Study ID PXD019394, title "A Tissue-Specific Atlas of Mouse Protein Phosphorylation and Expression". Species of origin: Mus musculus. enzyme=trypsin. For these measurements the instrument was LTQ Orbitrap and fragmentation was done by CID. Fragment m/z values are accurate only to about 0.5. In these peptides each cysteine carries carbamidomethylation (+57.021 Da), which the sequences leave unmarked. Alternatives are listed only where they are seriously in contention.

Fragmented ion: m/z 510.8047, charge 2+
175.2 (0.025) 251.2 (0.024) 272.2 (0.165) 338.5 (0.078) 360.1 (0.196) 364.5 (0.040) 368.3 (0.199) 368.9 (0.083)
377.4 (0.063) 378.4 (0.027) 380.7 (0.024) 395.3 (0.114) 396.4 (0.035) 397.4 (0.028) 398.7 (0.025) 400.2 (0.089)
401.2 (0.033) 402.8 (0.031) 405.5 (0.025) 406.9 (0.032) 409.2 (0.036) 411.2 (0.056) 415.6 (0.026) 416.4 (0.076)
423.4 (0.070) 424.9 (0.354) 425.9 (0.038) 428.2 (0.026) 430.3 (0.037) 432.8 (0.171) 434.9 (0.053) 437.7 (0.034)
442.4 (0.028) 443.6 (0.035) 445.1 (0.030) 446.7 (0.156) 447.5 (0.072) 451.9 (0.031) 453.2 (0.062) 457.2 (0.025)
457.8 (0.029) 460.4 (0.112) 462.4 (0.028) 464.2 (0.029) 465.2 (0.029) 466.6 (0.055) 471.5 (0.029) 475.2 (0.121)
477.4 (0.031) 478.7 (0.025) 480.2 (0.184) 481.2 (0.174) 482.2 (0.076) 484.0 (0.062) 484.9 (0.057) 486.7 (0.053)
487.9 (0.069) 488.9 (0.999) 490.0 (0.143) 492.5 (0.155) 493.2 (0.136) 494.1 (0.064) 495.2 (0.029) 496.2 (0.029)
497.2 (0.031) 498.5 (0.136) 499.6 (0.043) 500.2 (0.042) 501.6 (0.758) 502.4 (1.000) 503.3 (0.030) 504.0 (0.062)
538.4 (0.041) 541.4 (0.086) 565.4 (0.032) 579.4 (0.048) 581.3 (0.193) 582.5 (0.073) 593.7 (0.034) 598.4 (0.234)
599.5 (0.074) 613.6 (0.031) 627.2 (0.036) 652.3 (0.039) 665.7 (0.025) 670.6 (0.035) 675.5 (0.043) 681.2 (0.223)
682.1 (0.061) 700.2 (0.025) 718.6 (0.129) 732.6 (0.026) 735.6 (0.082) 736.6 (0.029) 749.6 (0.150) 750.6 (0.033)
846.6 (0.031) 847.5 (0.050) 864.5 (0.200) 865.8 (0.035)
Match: TALHGLRPR
Probability: 99%
Share of listed intensity explained: 28%; Bond coverage: 7 of 8; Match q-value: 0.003; Protein's organism: Mus musculus; Precursor neutral mass: 1019.595 Da; Order not fixed by the main ion series: L6-R7
Annotated peaks: 175.2 -> y1 | 272.2 -> y2 | 368.3 -> y6++ | 395.3 -> a4 | 423.4 -> b4 | 424.9 -> y7++ | 460.4 -> y8++ | 462.4 -> b5-H2O | 480.2 -> b5 | 501.6 -> p-H2O++ | 541.4 -> y4 | 598.4 -> y5 | 599.5 -> y5 iso1 | 735.6 -> y6 | 736.6 -> y6 iso1 | 749.6 -> b7 | 750.6 -> b7 iso1 | 846.6 -> b8